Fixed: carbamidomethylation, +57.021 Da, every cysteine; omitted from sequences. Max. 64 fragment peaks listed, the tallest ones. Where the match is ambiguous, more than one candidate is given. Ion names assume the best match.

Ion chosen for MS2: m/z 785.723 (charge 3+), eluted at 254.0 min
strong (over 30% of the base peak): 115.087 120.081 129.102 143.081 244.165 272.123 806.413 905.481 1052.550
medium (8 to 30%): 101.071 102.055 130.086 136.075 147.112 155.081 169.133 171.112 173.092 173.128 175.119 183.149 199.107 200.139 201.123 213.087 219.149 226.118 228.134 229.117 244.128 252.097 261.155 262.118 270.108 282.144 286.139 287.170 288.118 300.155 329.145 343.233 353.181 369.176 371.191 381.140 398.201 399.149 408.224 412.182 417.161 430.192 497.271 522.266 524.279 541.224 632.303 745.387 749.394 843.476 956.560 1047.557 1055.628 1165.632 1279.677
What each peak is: a1 (115.087) | immonium F (120.081) | b1 (143.081) | y7 (806.413) | y8 (905.481) | y9 (1052.550) | b2 (272.123) | y1-H2O (129.102) | int(EGT-H2O) (270.108) | b4-H2O (412.182) | y1 (147.112) | y4 (522.266) | y2 (261.155) | b3 (329.145) | y3 (408.224) | int(FN) (262.118) | immonium E (102.055) | a2 (244.128) | b5-H2O (541.224) | int(PTT-H2O) (282.144) | y1-NH3 (130.086) | int(PTTA) (371.191) | y6 (749.394) | int(PTTAFN) (632.303) | y11 (1279.677) | b4 (430.192) | int(PT) (199.107) | int(TA) (173.092) | int(NL) (228.134) | y10 (1165.632) | int(PT-CO) (171.112) | int(PTT) (300.155) | int(TA-H2O) (155.081) | int(NL-CO) (200.139) | int(EGT) (288.118) | int(EGTE) (417.161)
Candidates:
- [Carbamyl]-VEGTEPTTAFNLFVGNLNFNK | very high
Formula: C106H159N27O34
Intensity explained: 71%
Measured neutral mass: 2354.147 Da

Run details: The material is from Homo sapiens. Sample conditions: material: cell line; strain: TYKNUCP. Digest: trypsin. Fragmented by HCD.